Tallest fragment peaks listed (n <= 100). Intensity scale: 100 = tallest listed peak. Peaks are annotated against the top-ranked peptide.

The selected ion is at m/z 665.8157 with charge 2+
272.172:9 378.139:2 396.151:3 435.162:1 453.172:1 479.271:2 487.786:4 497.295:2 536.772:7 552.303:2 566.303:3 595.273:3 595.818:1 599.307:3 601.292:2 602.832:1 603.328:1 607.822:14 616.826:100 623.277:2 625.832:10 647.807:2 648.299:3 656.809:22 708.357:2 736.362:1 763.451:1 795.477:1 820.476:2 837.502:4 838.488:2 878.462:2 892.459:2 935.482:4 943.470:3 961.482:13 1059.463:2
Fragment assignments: y2+ at 272.172, y4+ at 595.273, y5+ at 708.357, y7+ at 878.462, y8+ at 935.482, y9++ at 536.772, y10++ at 601.292, b3+ at 396.151, b4+ at 453.172, b6+ at 623.277, b7+ at 736.362, b8+ at 892.459, b9+ at 1059.463, y4-H3PO4+ at 497.295, y8-H3PO4+ at 837.502, y9-H3PO4++ at 487.786, y10-H3PO4++ at 552.303, b3-H2O+ at 378.139, b4-H2O+ at 435.162, b9-H3PO4+ at 961.482, precursor-H3PO4++ at 616.826, precursor-H2O++ at 656.809
First choice: EEHGGLIRS(+79.97)PR
ID confidence: 99%
Close rivals: none
PTMs: phosphorylation on S9
Precursor error: -1.7 ppm
Explained intensity: 80%
Bond coverage: 8 of 10
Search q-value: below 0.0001
Source protein: Splicing factor U2AF 65 kDa subunit (U2AF2, P26368)
Residues: 71-81
Organism: Homo sapiens
Order taken from the database: G5-L6, P10-R11

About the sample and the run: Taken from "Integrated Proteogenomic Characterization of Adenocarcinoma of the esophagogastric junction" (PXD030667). Species sampled: Homo sapiens. Protease for the digest: trypsin. Note that the instrument was autoflex.